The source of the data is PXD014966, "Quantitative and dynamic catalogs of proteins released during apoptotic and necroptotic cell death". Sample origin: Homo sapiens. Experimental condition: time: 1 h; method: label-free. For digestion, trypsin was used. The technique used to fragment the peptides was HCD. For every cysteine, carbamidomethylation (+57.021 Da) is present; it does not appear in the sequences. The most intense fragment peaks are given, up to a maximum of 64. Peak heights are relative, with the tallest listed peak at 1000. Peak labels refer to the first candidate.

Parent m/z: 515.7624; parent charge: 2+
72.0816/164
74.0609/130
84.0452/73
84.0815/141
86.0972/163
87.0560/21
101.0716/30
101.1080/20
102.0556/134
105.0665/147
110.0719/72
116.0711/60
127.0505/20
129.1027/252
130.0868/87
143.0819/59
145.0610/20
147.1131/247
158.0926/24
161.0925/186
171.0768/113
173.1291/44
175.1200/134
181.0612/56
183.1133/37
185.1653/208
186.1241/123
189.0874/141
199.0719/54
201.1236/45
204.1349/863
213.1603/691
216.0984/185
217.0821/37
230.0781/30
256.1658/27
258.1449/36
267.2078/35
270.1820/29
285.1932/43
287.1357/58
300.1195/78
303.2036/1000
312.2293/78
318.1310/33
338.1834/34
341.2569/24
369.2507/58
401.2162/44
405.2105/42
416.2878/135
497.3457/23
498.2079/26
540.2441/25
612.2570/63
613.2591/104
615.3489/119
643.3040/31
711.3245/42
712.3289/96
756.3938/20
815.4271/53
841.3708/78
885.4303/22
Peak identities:
m/z 84.0452: imm E-18
m/z 84.0815: imm K-17
m/z 86.0972: imm L/I
m/z 87.0560: imm N
m/z 101.0716: imm Q
m/z 101.1080: imm K
m/z 102.0556: imm E
m/z 129.1027: y1-18
m/z 130.0868: y1-17
m/z 147.1131: y1
m/z 199.0719: b2-17
m/z 216.0984: b2
m/z 287.1357: b3
m/z 405.2105: y4
m/z 615.3489: y6
m/z 815.4271: y8
Sequence: SQAEPLSGNK (90%)
Modifications: none | Precursor mass error: +1.1 ppm | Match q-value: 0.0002 | Organism: Homo sapiens | Neutral mass: 1029.510 Da